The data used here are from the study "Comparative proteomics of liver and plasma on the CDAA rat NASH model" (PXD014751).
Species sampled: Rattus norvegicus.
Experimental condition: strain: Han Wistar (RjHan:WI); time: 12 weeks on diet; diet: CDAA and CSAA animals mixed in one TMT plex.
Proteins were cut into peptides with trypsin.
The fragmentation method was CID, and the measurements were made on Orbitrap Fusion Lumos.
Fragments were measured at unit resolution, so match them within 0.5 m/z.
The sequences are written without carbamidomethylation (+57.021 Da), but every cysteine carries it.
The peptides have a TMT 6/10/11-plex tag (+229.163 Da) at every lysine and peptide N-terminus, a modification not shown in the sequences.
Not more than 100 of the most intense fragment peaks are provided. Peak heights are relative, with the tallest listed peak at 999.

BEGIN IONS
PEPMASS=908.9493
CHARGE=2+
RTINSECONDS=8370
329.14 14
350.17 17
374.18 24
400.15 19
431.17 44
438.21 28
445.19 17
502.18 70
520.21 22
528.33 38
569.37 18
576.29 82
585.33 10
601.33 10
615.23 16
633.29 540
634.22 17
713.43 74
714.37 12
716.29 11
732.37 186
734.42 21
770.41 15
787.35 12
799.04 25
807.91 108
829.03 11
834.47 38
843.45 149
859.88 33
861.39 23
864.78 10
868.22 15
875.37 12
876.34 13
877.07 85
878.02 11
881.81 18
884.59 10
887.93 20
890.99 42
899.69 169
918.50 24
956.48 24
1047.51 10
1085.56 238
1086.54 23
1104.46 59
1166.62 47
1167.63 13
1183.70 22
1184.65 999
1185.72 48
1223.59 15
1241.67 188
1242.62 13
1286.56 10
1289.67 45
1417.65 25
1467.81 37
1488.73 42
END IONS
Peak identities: 350.17 is y(3) +M(ox)AL, 576.29 is y(5) +PE, 633.29 is y(6) +G, 732.37 is y(7) +V, 861.39 is y(8) +E, 918.50 is y(9) +G, 1104.46 is y(11) +GE, 1289.67 is y(13) +GQ, 1417.65 is y(14) +Q, 1488.73 is y(15) +A, 528.33 is b(3) +VAQ, 713.43 is b(5) +GQ, 956.48 is b(8) +GEG, 1085.56 is b(9) +E, 1184.65 is b(10) +V, 1241.67 is b(11) +G, 1467.81 is b(13) +PE, 843.45 is y(8)-18, 1166.62 is b(10)-18, 634.22 is y(6) iso1, 1185.72 is b(10) iso1, 1242.62 is b(11) iso1
Putative peptide: VAQGQGEGEVGPEM(ox)AL, almost certain
Modifications: oxidation on M14; Formula: C73[13C]4H126N19[15N]O28S; Calculated mass: 1815.8876 Da; Error: -1.9 ppm; Bonds covered: 10 of 15; Residues whose order the peaks leave open: G4-Q5, G6-E7, P12-E13, M14-L16